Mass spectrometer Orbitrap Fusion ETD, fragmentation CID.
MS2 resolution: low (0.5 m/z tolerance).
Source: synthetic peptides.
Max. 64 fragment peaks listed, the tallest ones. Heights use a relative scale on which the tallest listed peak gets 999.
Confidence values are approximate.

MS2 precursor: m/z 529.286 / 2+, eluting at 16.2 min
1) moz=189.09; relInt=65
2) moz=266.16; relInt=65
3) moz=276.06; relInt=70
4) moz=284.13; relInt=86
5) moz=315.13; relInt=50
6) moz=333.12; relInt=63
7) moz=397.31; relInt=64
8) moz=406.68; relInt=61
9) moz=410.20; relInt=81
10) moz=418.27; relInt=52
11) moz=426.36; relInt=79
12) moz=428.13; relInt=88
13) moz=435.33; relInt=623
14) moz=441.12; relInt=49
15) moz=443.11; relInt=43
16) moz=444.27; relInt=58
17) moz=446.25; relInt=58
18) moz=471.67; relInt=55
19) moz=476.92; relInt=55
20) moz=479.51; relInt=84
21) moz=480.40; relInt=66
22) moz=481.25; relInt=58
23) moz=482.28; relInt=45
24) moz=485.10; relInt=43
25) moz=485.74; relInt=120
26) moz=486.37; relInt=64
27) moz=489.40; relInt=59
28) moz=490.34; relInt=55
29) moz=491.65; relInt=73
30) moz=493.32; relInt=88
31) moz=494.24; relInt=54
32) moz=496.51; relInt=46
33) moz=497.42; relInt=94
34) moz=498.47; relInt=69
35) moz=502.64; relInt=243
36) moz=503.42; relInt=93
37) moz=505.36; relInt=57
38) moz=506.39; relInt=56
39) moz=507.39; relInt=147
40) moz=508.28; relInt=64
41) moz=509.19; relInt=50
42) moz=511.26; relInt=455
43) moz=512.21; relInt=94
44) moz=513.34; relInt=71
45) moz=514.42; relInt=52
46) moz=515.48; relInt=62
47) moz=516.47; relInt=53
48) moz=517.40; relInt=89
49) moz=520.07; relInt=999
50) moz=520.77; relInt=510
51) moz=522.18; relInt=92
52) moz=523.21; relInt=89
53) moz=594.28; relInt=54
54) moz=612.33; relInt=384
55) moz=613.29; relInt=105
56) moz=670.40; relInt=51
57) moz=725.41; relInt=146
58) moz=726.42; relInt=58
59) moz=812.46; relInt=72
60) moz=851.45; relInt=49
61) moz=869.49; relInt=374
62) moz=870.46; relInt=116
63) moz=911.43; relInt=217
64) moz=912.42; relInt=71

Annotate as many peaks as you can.
b(2) 189.09; y(2)-H2O 266.16; y(2) 284.13; b(4)-H2O 315.13; b(4) 333.12; y(3) 397.31; y(7)(2+) 406.68; b(5)-H2O 428.13; y(8)(2+) 435.33; b(5) 446.25; y(9)(2+) 485.74; precursor-H2O(2+) 520.07; y(5)-H2O 594.28; y(5) 612.33; y(5) 13C 613.29; y(6) 725.41; y(6) 13C 726.42; y(7) 812.46; y(8)-H2O 851.45; y(8) 869.49; y(8) 13C 870.46; b(9) 911.43; b(9) 13C 912.42

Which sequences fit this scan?
STGSLSQLHK
Estimated confidence: confident

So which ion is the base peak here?
Assignment for m/z 520.07: precursor-H2O(2+), i.e. the whole peptide after loss of water.

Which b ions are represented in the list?
b2, b4, b5 and b9.

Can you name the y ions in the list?
y2, y3, y5, y6, y7, y8 and y9.

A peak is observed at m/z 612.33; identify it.
Identity of m/z 612.33: y(5) - the last 5 residues (SQLHK), charge 1+.